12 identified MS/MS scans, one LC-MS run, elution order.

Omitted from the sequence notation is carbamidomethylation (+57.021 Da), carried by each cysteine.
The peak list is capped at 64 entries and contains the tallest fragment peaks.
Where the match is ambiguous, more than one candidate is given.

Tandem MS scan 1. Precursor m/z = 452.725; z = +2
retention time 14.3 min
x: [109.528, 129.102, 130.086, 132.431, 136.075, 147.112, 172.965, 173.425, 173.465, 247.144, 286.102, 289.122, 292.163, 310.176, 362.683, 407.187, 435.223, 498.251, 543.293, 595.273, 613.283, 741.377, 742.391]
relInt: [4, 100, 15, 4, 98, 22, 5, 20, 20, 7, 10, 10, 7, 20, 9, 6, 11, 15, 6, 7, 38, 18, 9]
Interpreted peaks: {"147.112": "y1", "310.176": "y2", "498.251": "y4", "613.283": "y5", "741.377": "y6", "292.163": "b2", "407.187": "b3", "595.273": "b5", "129.102": "y1-H2O", "130.086": "y1-NH3", "362.683": "y6-NH3²⁺", "136.075": "immonium Y"}
Matches: {"YKDSTYK": "almost certain, 99%"}

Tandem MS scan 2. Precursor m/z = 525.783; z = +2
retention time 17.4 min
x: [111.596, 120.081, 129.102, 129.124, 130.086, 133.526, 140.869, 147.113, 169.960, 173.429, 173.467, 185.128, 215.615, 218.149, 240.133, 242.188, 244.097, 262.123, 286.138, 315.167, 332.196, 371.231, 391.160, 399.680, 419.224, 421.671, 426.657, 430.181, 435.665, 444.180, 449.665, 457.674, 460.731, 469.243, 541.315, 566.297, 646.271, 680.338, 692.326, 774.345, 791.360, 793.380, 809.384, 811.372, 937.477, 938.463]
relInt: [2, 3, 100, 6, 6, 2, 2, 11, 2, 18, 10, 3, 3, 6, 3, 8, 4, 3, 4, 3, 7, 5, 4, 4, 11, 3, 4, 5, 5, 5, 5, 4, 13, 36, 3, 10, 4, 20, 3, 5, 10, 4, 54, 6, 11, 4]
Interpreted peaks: {"147.113": "y1", "218.149": "y2", "332.196": "y3", "419.224": "y4", "566.297": "y5", "680.338": "y6", "809.384": "y7", "937.477": "y8", "469.243": "y8²⁺", "242.188": "b2", "371.231": "b3", "129.102": "y1-H2O", "130.086": "y1-NH3", "315.167": "y3-NH3", "791.360": "y7-H2O", "460.731": "y8-NH3²⁺", "391.160": "internal ENF", "120.081": "immonium F"}
Matches: {"IKENFSNAK": "almost certain, 99%"}

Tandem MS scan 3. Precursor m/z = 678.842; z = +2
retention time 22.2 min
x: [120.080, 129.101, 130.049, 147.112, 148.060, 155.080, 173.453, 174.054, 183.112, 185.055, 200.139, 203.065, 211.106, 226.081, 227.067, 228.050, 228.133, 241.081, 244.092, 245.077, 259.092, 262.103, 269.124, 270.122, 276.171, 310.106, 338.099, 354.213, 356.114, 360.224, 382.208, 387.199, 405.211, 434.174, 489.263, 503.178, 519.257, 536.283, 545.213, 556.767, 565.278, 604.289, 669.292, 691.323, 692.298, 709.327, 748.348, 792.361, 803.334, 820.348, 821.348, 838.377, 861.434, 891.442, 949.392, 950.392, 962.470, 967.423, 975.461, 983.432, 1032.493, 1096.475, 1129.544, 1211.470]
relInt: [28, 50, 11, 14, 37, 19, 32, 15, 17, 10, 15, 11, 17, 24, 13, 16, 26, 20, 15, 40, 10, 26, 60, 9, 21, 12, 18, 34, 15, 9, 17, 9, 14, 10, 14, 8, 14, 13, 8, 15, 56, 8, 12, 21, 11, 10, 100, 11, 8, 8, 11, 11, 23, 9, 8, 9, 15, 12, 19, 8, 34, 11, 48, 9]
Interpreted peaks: {"147.112": "y1", "360.224": "y3", "489.263": "y4", "604.289": "y5", "691.323": "y6", "748.348": "y7", "861.434": "y8", "975.461": "y9", "1032.493": "y10", "1129.544": "y11", "565.278": "y11²⁺", "228.133": "b2", "382.208": "b4", "129.101": "y1-H2O", "556.767": "y11-NH3²⁺", "211.106": "b2-NH3", "200.139": "a2", "354.213": "a4", "269.124": "internal NPG"}
Matches: {"INPGNIGSDENVK": "almost certain, 99%"}

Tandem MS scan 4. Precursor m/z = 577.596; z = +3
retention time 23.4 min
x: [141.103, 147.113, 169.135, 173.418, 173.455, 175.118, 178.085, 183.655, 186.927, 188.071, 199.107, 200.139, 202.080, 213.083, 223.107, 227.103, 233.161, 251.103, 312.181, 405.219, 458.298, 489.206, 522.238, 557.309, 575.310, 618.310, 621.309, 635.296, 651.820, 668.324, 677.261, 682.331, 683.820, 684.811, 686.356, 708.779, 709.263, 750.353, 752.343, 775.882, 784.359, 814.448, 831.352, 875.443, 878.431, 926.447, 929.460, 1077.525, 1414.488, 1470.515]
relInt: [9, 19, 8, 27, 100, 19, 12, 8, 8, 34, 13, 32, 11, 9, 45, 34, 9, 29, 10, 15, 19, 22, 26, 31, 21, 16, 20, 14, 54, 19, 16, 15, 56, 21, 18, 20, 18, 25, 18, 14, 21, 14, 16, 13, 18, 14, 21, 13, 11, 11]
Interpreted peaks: {"175.118": "y1", "522.238": "y4", "621.309": "y5", "750.353": "y6", "878.431": "y7", "635.296": "y10²⁺", "683.820": "y11²⁺", "784.359": "y13²⁺", "251.103": "b2", "557.309": "y5-CH4SO", "814.448": "y7-CH4SO", "651.820": "y11-CH4SO²⁺", "223.107": "a2"}
Matches: {"YSNPEFDKEVEM[Oxidation]AR": "almost certain, 99%"}

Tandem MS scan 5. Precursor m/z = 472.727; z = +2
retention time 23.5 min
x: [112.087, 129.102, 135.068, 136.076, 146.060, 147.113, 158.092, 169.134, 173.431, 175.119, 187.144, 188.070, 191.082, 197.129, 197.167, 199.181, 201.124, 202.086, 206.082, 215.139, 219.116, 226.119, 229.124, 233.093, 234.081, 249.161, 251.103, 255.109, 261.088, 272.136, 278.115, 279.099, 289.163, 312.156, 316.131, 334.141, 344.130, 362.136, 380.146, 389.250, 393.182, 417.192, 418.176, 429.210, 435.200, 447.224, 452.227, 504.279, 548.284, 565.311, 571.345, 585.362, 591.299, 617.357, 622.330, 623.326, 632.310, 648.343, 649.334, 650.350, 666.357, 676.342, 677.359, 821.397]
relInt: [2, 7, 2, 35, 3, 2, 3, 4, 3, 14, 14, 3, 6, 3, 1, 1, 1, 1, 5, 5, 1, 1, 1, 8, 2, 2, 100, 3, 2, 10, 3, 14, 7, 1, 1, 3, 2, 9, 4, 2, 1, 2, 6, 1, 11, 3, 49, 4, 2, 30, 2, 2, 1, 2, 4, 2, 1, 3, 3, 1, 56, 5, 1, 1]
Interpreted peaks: {"175.119": "y1", "289.163": "y2", "452.227": "y3", "565.311": "y4", "666.357": "y5", "279.099": "b2", "380.146": "b3", "158.092": "y1-NH3", "272.136": "y2-NH3", "435.200": "y3-NH3", "548.284": "y4-NH3", "648.343": "y5-H2O", "649.334": "y5-NH3", "261.088": "b2-H2O", "362.136": "b3-H2O", "251.103": "a2", "187.144": "internal TI-CO", "197.129": "internal TI-H2O", "215.139": "internal TI", "278.115": "internal YN", "112.087": "immonium R-NH3", "136.076": "immonium Y"}
Matches: {"DYTIYNR": "almost certain, 99%"}

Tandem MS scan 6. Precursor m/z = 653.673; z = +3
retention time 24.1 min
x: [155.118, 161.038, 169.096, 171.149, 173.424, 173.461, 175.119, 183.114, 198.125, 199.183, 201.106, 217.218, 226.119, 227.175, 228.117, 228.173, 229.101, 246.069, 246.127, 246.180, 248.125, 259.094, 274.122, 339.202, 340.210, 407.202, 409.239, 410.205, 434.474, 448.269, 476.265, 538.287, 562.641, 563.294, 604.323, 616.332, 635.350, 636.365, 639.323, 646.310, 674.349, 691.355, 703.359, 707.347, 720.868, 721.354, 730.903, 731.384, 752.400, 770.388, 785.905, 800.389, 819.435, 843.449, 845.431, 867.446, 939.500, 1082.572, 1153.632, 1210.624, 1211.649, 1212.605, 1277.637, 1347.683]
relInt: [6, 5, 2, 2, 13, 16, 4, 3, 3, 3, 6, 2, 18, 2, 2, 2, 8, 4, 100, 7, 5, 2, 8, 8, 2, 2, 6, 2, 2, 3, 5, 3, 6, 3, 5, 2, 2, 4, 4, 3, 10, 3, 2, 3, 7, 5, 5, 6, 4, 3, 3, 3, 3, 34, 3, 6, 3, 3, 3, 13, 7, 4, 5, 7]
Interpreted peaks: {"246.180": "y2", "409.239": "y3", "538.287": "y4", "867.446": "y7", "1082.572": "y9", "1153.632": "y10", "1210.624": "y11", "1347.683": "y12", "674.349": "y12²⁺", "730.903": "y13²⁺", "843.449": "y15²⁺", "274.122": "b2", "228.173": "y2-H2O", "785.905": "y14-H2O²⁺", "646.310": "b12-NH3²⁺", "246.127": "a2", "198.125": "internal PQ-CO", "226.119": "internal PQ", "339.202": "internal IPQ", "476.265": "internal PQIH", "604.323": "internal PQIHGA"}
Matches: {"CIPQIHGASKDTLEYVK": "almost certain, 99%"}

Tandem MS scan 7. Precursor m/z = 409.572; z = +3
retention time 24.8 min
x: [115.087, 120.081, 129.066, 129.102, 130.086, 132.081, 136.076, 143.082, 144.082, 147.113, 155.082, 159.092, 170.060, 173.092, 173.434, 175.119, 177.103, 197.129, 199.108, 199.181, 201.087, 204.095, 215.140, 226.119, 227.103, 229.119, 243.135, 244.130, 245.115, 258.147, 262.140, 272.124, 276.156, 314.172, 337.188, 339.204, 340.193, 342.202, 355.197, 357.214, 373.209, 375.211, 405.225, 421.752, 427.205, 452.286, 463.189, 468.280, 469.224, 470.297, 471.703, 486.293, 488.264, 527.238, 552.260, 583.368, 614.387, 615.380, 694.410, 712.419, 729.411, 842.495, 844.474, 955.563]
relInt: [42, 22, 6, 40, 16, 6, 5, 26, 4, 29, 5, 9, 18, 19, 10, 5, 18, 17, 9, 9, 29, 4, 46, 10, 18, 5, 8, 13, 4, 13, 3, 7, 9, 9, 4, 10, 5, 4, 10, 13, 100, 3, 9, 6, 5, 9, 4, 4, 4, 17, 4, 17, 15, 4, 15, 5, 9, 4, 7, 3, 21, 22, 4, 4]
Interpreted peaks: {"147.113": "y1", "276.156": "y2", "373.209": "y3", "486.293": "y4", "614.387": "y5", "729.411": "y6", "842.495": "y7", "421.752": "y7²⁺", "143.082": "b2", "272.124": "b3", "129.102": "y1-H2O", "130.086": "y1-NH3", "258.147": "y2-H2O", "355.197": "y3-H2O", "468.280": "y4-H2O", "115.087": "a2", "244.130": "a3", "173.092": "internal AE-CO", "199.108": "internal PE-CO", "201.087": "internal AE", "215.140": "internal EI-CO", "227.103": "internal PE", "229.119": "internal LD", "243.135": "internal EI", "314.172": "internal AEI", "342.202": "internal ILD", "357.214": "internal LDK", "470.297": "internal ILDK"}
Matches: {"AAEILDKLPEK": "almost certain, 99%"}

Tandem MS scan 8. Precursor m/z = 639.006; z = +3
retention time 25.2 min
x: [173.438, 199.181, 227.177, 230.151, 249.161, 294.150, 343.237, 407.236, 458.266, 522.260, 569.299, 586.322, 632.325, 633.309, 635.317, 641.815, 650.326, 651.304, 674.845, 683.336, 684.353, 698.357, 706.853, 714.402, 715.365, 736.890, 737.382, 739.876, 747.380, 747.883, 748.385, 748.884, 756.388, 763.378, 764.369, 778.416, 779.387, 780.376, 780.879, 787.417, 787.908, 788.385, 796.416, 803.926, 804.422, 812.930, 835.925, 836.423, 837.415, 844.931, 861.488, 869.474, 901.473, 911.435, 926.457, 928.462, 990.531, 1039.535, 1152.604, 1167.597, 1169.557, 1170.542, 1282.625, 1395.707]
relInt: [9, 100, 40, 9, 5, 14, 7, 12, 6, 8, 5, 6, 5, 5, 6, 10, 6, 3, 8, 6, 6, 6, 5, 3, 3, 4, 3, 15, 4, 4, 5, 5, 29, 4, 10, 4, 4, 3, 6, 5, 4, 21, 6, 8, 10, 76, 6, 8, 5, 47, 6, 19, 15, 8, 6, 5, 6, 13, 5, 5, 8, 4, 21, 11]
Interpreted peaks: {"294.150": "y2", "407.236": "y3", "522.260": "y4", "650.326": "y5", "778.416": "y6", "1169.557": "y9", "706.853": "y11²⁺", "788.385": "y12²⁺", "844.931": "y13²⁺", "901.473": "y14²⁺", "227.177": "b2", "861.488": "b7", "990.531": "b8", "569.299": "b9²⁺", "230.151": "y2-CH4SO", "343.237": "y3-CH4SO", "458.266": "y4-CH4SO", "586.322": "y5-CH4SO", "756.388": "y12-CH4SO²⁺", "779.387": "y12-H2O²⁺", "812.930": "y13-CH4SO²⁺", "835.925": "y13-H2O²⁺", "836.423": "y13-NH3²⁺", "199.181": "a2"}
Matches: {"IIIYSRDEFKQDLM[Oxidation]K": "almost certain, 99%"}

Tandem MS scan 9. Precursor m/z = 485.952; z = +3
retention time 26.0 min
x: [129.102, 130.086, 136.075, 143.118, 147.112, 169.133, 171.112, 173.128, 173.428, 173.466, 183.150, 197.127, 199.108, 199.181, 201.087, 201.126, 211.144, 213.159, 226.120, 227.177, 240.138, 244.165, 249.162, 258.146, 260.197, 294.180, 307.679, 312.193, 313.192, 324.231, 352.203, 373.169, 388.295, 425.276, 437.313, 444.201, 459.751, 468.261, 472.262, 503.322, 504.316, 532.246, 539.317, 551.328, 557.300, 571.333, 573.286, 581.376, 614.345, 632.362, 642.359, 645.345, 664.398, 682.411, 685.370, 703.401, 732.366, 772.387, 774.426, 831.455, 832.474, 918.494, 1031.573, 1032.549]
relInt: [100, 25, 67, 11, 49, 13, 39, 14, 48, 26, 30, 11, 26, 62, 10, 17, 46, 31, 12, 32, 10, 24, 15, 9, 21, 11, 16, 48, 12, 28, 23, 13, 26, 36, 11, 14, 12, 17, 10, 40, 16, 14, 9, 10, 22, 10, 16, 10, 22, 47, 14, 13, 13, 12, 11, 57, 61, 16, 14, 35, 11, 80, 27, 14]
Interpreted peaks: {"147.112": "y1", "260.197": "y2", "388.295": "y3", "503.322": "y4", "632.362": "y5", "703.401": "y6", "352.203": "y6²⁺", "774.426": "y7", "831.455": "y8", "918.494": "y9", "459.751": "y9²⁺", "1031.573": "y10", "199.108": "b2", "312.193": "b3", "425.276": "b4", "682.411": "b7", "129.102": "y1-H2O", "130.086": "y1-NH3", "614.345": "y5-H2O", "307.679": "y5-H2O²⁺", "294.180": "b3-H2O", "664.398": "b7-H2O", "171.112": "a2", "173.128": "internal IS-CO", "183.150": "internal PL-CO", "199.181": "internal LI-CO", "201.087": "internal AE", "201.126": "internal IS", "211.144": "internal PL", "227.177": "internal LI", "258.146": "internal ISG", "324.231": "internal PLI", "437.313": "internal PLII"}
Matches: {"TPLIISGAAEDKIK": "almost certain, 99%"}

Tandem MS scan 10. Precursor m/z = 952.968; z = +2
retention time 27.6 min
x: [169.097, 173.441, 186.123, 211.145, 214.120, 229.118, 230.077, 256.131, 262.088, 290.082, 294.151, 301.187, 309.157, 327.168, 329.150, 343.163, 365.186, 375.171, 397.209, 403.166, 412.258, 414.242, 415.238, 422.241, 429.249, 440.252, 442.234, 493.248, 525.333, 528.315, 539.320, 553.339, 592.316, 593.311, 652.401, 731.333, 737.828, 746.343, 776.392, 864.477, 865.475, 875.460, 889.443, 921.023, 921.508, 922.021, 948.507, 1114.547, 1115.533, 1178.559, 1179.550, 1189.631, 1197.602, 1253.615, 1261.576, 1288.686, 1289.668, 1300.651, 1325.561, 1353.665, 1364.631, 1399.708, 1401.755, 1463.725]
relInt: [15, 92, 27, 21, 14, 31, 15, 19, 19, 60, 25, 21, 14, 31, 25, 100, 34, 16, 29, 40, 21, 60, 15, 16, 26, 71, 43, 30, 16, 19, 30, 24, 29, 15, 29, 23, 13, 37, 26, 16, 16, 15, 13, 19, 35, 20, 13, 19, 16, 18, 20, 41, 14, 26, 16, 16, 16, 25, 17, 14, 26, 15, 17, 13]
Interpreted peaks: {"493.248": "y4", "592.316": "y5", "948.507": "y9", "1178.559": "y11", "1364.631": "y13", "1463.725": "y14", "229.118": "b2", "343.163": "b3", "442.234": "b4", "429.249": "y4-CH4SO", "528.315": "y5-CH4SO", "1114.547": "y11-CH4SO", "1300.651": "y13-CH4SO", "1399.708": "y14-CH4SO"}
Matches: {"LDNVVSVDDGDAIVM[Oxidation]AQK": "highly likely, 90%"}

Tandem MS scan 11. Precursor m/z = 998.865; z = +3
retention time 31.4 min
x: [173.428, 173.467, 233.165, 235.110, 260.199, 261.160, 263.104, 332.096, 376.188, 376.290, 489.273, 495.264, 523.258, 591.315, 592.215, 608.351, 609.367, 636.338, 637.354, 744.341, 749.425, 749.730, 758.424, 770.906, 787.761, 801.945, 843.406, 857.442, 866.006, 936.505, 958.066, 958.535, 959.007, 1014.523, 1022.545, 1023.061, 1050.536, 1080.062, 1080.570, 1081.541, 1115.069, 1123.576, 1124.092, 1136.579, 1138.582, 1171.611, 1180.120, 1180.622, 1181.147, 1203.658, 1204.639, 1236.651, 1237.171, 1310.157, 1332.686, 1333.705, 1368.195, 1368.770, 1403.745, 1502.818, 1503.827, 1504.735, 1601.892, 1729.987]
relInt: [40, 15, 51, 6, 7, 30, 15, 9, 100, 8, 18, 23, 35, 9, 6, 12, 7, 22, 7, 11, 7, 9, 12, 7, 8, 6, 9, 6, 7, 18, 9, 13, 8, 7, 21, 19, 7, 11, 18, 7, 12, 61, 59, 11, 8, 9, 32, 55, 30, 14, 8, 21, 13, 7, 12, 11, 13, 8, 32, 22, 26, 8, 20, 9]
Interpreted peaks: {"260.199": "y2", "1203.658": "y11", "1332.686": "y12", "1403.745": "y13", "1502.818": "y14", "1601.892": "y15", "1729.987": "y16", "1022.545": "y19²⁺", "1080.062": "y20²⁺", "1123.576": "y21²⁺", "1180.120": "y22²⁺", "1236.651": "y23²⁺", "261.160": "b2", "376.188": "b3", "523.258": "b4", "636.338": "b5", "749.425": "b6", "1368.195": "b25²⁺", "1115.069": "y21-NH3²⁺", "1171.611": "y22-NH3²⁺", "233.165": "a2", "263.104": "internal DF", "489.273": "internal IDFL", "1080.570": "y20²⁺ M+1", "1180.622": "y22²⁺ M+1", "1503.827": "y14 M+1"}
Matches: {"FIDFLISDEGQKVVAETSTRPVNTSIK": "almost certain, 99%"}

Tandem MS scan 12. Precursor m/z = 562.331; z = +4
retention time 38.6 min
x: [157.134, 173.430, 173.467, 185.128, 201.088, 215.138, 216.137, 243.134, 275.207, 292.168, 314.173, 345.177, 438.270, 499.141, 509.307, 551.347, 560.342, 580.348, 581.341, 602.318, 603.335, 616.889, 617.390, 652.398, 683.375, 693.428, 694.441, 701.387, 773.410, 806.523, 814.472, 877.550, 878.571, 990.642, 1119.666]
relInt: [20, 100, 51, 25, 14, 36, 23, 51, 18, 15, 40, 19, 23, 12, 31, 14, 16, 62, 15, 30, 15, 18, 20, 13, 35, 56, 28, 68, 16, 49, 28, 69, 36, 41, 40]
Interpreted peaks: {"275.207": "y2", "438.270": "y3", "509.307": "y4", "580.348": "y5", "693.428": "y6", "806.523": "y7", "877.550": "y8", "990.642": "y9", "1119.666": "y10", "560.342": "y10²⁺", "616.889": "y11²⁺", "652.398": "y12²⁺", "602.318": "b6", "701.387": "b7", "814.472": "b8", "551.347": "y10-H2O²⁺", "683.375": "b7-H2O", "157.134": "internal AI-CO", "185.128": "internal AI", "201.088": "internal EA", "215.138": "internal LE-CO", "243.134": "internal LE", "292.168": "internal YK", "314.173": "internal LEA", "345.177": "internal SKE", "617.390": "y11²⁺ M+1"}
Matches: {"GISKESVLEAIELALLAAYKK": "almost certain, 99%"}

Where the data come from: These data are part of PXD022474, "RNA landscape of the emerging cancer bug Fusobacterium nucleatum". The material is from Fusobacterium nucleatum subsp. nucleatum ATCC 23726. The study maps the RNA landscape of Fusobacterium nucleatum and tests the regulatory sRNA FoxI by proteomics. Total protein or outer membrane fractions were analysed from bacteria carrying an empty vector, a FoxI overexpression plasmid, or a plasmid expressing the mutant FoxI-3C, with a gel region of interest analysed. Experimental condition: strain: ATCC 23726. Digestion: trypsin. The peptide ions were fragmented by HCD; the mass spectrometer was Orbitrap Fusion.